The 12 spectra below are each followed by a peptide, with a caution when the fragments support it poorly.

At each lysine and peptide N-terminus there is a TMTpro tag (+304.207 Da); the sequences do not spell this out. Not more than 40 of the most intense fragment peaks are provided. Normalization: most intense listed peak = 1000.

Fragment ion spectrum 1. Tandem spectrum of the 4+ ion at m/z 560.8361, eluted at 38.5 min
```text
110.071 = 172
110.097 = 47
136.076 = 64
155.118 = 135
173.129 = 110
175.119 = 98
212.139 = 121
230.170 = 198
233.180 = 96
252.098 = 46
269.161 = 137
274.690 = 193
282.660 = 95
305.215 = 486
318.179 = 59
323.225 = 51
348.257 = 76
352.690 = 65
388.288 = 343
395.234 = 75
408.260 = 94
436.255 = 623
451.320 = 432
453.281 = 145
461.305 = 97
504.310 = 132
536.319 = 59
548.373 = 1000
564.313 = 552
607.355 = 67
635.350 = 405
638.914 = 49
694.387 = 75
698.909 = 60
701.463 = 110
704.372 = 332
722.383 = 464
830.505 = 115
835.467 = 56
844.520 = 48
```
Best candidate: MQASIEKGGS[-18.0106]LPK
Chance of being right: 0.85
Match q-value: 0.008; Organism: Homo sapiens
Peaks accounted for: {"y2": 548.373, "b1": 436.255, "b2": 564.313, "whole tag": 305.215, "b4": 722.383, "y1": 451.320, "b3": 635.350, "b4-H2O": 704.372, "y2++": 274.690, "y11-NH3++": 830.505, "a1": 408.260, "a4": 694.387, "a3": 607.355, "b7++": 698.909, "a2": 536.319, "b5": 835.467, "y7++": 638.914, "y6": 844.520}

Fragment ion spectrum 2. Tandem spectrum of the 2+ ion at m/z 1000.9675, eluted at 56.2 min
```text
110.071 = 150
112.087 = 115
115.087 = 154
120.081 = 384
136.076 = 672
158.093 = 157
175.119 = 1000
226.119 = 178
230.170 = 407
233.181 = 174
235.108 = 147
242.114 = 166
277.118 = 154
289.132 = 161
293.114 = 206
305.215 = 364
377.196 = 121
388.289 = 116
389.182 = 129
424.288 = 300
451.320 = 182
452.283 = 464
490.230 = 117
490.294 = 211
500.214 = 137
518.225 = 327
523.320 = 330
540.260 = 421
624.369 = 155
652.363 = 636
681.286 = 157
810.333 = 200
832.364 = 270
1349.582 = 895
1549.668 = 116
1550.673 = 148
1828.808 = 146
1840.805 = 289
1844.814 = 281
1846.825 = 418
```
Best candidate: FAQ[+0.9840]PGSFEYEYAMR
Chance of being right: 0.99
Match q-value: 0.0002; Organism: Homo sapiens
Peaks accounted for: {"y1": 175.119, "y11": 1349.582, "Y immonium": 136.076, "b3": 652.363, "b1": 452.283, "y4": 540.260, "F immonium": 120.081, "whole tag": 305.215, "b2": 523.320, "internal PGSFE": 518.225, "a1": 424.288, "y6": 832.364, "internal EY": 293.114, "internal PGS": 242.114, "y2-NH3": 289.132, "internal PGSFEY": 681.286, "y1-NH3": 158.093, "a3": 624.369, "internal FE": 277.118, "y13 13C": 1550.673, "internal SF": 235.108, "internal PGSF": 389.182, "y3": 377.196, "y13": 1549.668, "R-NH3 immonium": 112.087}

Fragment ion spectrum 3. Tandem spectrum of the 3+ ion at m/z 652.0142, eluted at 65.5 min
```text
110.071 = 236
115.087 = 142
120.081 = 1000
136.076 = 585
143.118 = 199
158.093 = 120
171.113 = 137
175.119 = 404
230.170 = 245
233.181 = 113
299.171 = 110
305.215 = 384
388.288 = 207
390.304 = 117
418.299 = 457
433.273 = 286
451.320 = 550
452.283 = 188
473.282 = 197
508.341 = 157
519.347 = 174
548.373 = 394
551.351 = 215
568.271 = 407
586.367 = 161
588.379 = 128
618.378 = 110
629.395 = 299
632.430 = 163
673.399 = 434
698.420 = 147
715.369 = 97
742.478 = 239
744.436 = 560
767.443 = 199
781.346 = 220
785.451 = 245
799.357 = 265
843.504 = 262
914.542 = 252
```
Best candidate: QC[+31.9898]SSGLQAVASIAGGIR
Chance of being right: 0.90
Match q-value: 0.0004; Organism: Homo sapiens
Peaks accounted for: {"y8": 744.436, "y7": 673.399, "b2": 568.271, "y1": 175.119, "whole tag": 305.215, "b1": 433.273, "b5": 799.357, "y9": 843.504, "y10": 914.542, "b5-H2O": 781.346, "y5": 473.282, "y6": 586.367, "y1-NH3": 158.093, "internal GLQ": 299.171}

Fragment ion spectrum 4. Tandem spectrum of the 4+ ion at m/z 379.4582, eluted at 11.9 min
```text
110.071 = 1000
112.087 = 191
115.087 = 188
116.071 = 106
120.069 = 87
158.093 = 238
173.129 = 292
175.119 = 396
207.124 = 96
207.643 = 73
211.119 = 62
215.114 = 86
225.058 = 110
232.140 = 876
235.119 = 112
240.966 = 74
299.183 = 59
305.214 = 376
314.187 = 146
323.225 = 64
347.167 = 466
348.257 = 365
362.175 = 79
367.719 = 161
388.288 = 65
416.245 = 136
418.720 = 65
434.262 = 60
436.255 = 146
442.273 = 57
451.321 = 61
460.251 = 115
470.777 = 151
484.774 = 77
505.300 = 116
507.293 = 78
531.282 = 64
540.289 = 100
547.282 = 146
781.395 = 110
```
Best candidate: MAARPHSIDGR
Chance of being right: 0.99
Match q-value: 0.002; Organism: Homo sapiens; Termini: one end was not made by the enzyme
Peaks accounted for: {"H immonium": 110.071, "y2": 232.140, "y3": 347.167, "y1": 175.119, "whole tag": 305.214, "y1-NH3": 158.093, "R-NH3 immonium": 112.087, "b4++": 367.719, "b1": 436.255, "y5": 547.282, "b5++": 416.245, "y4": 460.251, "internal PH": 235.119, "y7": 781.395, "y10++": 540.289, "internal PH-CO": 207.124, "y2-NH3": 215.114, "b2": 507.293, "b6++": 484.774, "y10-H2O++": 531.282, "internal AAR": 299.183}

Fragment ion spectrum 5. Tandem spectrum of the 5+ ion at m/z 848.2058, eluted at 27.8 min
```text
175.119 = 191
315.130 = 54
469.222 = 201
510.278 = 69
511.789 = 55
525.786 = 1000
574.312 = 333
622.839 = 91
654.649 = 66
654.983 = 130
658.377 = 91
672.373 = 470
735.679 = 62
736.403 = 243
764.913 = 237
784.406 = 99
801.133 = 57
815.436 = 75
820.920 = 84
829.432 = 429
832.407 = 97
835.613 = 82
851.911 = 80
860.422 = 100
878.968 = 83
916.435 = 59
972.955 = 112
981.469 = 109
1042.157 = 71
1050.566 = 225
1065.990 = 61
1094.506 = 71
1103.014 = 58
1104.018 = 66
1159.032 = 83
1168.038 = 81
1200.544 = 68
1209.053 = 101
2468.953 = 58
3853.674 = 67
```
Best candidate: RPQYSNPPVQGEVM[+15.9949]EGADNQGAGEQGRPVRQN[+0.9840]MYR
Chance of being right: 0.70
Runners-up: RPQYSNPPVQGEVM[+15.9949]EGADNQGAGEQ[+0.9840]GRPVRQNMYR, 0.05
The fragments leave the site open.
Peaks accounted for, taking the likeliest candidate: {"b6++": 525.786, "b9++": 672.373, "b12++": 829.432, "b7++": 574.312, "b10++": 736.403, "b11++": 764.913, "b6": 1050.566, "y3": 469.222, "y1": 175.119, "y17+++ 13C": 654.983, "y17-NH3++": 972.955, "y17++": 981.469, "y15++": 860.422, "b8++": 622.839, "b12-NH3++": 820.920, "y21-NH3++": 1159.032, "b13++": 878.968, "y15-NH3++": 851.911, "y20-NH3++": 1094.506, "y17+++": 654.649, "y20+++": 735.679, "y19-NH3++": 1065.990, "y20++": 1103.014, "internal QGE": 315.130}

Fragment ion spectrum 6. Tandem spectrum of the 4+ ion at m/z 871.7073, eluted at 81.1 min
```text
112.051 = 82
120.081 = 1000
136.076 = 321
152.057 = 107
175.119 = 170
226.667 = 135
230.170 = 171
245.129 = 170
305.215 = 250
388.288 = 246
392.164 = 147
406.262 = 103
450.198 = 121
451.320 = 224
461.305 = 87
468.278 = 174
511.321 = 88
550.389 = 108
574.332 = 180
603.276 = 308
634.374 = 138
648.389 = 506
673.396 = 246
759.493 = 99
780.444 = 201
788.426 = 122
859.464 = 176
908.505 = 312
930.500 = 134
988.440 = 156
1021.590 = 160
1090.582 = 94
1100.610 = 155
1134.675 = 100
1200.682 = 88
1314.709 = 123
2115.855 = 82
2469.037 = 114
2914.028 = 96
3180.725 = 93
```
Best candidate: YC[+31.9898]AQDAFFQVKEVDVGLAADVGTLQR
Chance of being right: 0.40
Peaks accounted for: {"F immonium": 120.081, "Y immonium": 136.076, "b2": 603.276, "whole tag": 305.215, "y6": 673.396, "y5": 574.332, "y8": 859.464, "b1": 468.278, "y1": 175.119, "b6": 988.440, "y11": 1100.610, "y9": 930.500, "y13": 1314.709, "y7": 788.426}

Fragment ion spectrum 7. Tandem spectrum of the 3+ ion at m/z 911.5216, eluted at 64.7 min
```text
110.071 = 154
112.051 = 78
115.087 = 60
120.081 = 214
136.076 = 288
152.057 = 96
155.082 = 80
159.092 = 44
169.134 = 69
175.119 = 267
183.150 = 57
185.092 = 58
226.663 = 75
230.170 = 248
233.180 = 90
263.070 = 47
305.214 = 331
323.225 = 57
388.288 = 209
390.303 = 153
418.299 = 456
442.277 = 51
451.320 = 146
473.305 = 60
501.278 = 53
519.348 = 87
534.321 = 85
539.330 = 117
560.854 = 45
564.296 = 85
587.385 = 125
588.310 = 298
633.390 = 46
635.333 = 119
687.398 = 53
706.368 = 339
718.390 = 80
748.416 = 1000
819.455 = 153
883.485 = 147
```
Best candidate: PAVDKLLLEEALQDSPQTR at M+1
Chance of being right: 0.85
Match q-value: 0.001; Organism: Homo sapiens
Peaks accounted for: {"whole tag": 305.214, "y5": 588.310, "y1": 175.119, "b2": 473.305, "b4": 687.398, "y4": 501.278}

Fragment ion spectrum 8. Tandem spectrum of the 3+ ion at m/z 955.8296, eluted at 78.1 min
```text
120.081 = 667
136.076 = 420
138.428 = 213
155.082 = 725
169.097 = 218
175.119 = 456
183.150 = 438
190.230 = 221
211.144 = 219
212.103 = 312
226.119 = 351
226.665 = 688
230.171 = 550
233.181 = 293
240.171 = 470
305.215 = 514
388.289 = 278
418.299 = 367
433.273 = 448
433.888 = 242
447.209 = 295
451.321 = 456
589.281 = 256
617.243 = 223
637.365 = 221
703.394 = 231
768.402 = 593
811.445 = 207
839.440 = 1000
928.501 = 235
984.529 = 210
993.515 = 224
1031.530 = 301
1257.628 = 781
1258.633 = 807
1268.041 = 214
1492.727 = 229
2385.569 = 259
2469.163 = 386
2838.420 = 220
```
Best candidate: QFGMAPGIGPISFPEAQEGLMGIGR at M+1
Chance of being right: 0.90
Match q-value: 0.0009; Organism: Homo sapiens
Peaks accounted for: {"b5": 839.440, "y12 13C": 1258.633, "y12": 1257.628, "F immonium": 120.081, "b4": 768.402, "whole tag": 305.215, "y1": 175.119, "b1": 433.273, "internal APG": 226.119, "y10": 1031.530, "y7": 703.394, "b7": 993.515, "b3": 637.365, "a5": 811.445}

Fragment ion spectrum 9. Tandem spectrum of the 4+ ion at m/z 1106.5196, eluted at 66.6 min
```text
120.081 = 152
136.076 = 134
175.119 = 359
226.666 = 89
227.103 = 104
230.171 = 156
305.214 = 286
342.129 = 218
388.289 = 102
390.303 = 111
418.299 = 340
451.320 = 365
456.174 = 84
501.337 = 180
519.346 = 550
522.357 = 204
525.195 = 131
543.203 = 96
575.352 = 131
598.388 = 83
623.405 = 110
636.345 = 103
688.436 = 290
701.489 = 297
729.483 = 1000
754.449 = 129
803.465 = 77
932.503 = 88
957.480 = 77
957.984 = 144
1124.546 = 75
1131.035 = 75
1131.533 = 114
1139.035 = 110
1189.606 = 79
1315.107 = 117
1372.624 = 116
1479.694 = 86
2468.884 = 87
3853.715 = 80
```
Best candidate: LTPLPEDNSMNVDQDGDPSDRM[+15.9949]EVQEQEEDISSLIR at M+1
Chance of being right: 0.50
Runners-up: LTPLPEDNSM[+15.9949]NVDQDGDPSDRMEVQEQEEDISSLIR at M+1, 0.30
The fragments leave the site open.
Organism: Homo sapiens
Peaks accounted for, taking the likeliest candidate: {"b4": 729.483, "b2": 519.346, "y1": 175.119, "b1": 418.299, "a4": 701.489, "y6": 688.436, "whole tag": 305.214, "internal PED": 342.129, "b2-H2O": 501.337, "y5": 575.352, "a1": 390.303, "y19++": 1139.035, "internal PE": 227.103, "internal PEDNS": 543.203, "y8": 932.503, "internal PEDN": 456.174, "b3-H2O": 598.388, "y10": 1189.606, "y7": 803.465}

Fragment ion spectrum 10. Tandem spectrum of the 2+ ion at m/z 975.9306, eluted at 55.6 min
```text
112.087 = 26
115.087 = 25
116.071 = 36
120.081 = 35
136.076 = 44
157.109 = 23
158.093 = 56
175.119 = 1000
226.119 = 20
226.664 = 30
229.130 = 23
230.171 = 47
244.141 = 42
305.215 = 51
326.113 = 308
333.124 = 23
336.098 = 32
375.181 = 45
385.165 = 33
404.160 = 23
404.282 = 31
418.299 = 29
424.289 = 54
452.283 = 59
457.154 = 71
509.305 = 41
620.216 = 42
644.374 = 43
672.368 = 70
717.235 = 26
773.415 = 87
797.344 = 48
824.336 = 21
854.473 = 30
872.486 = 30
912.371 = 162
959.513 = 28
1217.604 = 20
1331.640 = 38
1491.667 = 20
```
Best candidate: FGYTVSEENYMC[+47.9847]R
Chance of being right: 0.90
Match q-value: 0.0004; Organism: Homo sapiens
Peaks accounted for: {"y1": 175.119, "y2": 326.113, "b4": 773.415, "y3": 457.154, "b3": 672.368, "b1": 452.283, "y1-NH3": 158.093, "a1": 424.289, "whole tag": 305.215, "Y immonium": 136.076, "a3": 644.374, "y4": 620.216, "b2": 509.305, "b9": 1331.640, "F immonium": 120.081, "b5": 872.486, "b5-H2O": 854.473, "b6": 959.513, "R-NH3 immonium": 112.087, "y5-NH3": 717.235, "y1-H2O": 157.109, "b8": 1217.604}

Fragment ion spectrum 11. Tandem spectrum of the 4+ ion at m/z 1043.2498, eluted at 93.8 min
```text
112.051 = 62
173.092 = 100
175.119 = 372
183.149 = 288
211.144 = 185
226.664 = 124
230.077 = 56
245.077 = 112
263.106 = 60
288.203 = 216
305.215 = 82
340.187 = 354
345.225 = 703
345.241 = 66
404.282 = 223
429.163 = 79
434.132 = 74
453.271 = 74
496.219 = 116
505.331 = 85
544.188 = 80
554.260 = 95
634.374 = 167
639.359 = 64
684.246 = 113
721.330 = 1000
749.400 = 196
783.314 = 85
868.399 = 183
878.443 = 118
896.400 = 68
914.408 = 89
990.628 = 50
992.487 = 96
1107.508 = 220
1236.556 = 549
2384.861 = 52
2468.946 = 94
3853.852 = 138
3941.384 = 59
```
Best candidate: VTEDENDEPIEIPSEDDGTVLLSTVTAQFPGAC[+47.9847]GLR
Chance of being right: 0.40
Peaks accounted for: {"y7": 721.330, "y3": 345.225, "b8": 1236.556, "y1": 175.119, "internal EPI": 340.187, "internal PI-CO": 183.149, "b1": 404.282, "b7": 1107.508, "y2": 288.203, "b4": 749.400, "internal PI": 211.144, "y8": 868.399, "b3": 634.374, "b5": 878.443, "y4": 496.219, "internal ED": 245.077, "internal TA": 173.092, "b6": 992.487, "b2": 505.331, "whole tag": 305.215, "internal PSEDD": 544.188, "internal PSED": 429.163, "internal PGAC[+47.9847]G": 434.132, "internal PIEI": 453.271, "internal ND": 230.077}

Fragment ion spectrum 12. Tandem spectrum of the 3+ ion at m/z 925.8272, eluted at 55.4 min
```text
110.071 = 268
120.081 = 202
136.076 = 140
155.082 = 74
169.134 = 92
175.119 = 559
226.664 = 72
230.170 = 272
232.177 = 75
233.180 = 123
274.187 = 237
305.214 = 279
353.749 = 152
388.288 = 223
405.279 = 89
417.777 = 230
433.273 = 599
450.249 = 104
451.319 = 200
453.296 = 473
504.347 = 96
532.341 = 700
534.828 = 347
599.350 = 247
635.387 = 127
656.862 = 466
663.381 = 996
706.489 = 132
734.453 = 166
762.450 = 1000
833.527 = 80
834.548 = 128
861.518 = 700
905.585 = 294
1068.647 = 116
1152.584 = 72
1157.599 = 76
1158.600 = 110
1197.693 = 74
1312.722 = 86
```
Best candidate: QVMVVPVGPTC[+47.9847]DEYAQKVR
Chance of being right: 0.80
Peaks accounted for: {"b4": 762.450, "b3": 663.381, "b2": 532.341, "b5": 861.518, "b1": 433.273, "y1": 175.119, "y5++": 453.296, "y8++": 656.862, "y6++": 534.828, "y5": 905.585, "whole tag": 305.214, "y7++": 599.350, "y2": 274.187, "y4++": 417.777, "a4": 734.453, "y3++": 353.749, "Y immonium": 136.076, "y3": 706.489, "y4": 834.548, "a3": 635.387, "y6": 1068.647, "a2": 504.347, "a1": 405.279, "y8": 1312.722, "a5": 833.527, "y7": 1197.693, "internal GP": 155.082}

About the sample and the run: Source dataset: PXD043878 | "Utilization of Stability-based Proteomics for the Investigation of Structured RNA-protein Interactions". Species: Homo sapiens. Experimental condition: strain: LNCaP; material: nuclear lysate. The digestion used trypsin. Recorded with HCD fragmentation (instrument: Orbitrap Exploris 480).